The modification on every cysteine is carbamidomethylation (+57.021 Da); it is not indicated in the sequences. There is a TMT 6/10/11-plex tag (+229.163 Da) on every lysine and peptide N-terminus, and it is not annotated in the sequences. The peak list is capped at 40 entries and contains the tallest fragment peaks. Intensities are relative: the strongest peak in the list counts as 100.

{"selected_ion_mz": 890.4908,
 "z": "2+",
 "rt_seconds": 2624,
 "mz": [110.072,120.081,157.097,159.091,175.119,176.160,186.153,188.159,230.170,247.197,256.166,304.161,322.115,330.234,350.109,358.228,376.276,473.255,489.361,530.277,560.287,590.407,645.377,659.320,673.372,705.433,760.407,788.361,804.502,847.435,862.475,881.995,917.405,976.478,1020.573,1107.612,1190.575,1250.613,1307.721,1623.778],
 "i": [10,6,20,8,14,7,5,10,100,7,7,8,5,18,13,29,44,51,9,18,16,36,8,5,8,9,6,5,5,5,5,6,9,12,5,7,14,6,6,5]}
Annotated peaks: 376.276 = y1; 489.361 = y2; 590.407 = y3; 705.433 = y4; 804.502 = y5; 1020.573 = y7; 1107.612 = y8; 1307.721 = y10; 358.228 = b1; 473.255 = b2; 560.287 = b3; 673.372 = b4; 760.407 = b5; 847.435 = b6; 976.478 = b7; 1190.575 = b9; 330.234 = a1; 645.377 = a4; 230.170 = whole tag
Ranked matches:
1. QDSLSSEVDTLK, 99%
Modified residues: only the fixed ones | Molecular formula: C70[13C]8H132N16[15N]2O28 | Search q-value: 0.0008 | Source protein: Golgin subfamily A member 3 (Golga3, P55937) | Taxon: Mus musculus | Order taken from the database: none
Further peaks fit a co-eluting peptide: QGDEEEWTIVSTR, 2+, precursor 889.94. Ions: 175.119 = y1; 530.277 = b3; 659.320 = b4; 788.361 = b5; 862.475 = y7; 917.405 = b6

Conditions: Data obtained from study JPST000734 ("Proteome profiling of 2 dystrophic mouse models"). Sample organism: Mus musculus. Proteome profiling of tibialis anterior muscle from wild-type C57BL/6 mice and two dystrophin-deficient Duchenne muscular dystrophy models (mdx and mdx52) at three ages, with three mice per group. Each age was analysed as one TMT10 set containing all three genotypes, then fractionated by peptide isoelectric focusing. Sample details: strain: C57BL/6 background; material: tibialis anterior muscle; health: mixed: healthy and Duchenne muscular dystrophy models; time: 80 weeks of age; multiplexed genotypes: wild type, mdx, mdx52 (3 mice each); fraction: IEF fraction 16. Digestion: trypsin. Setup: Q Exactive, HCD.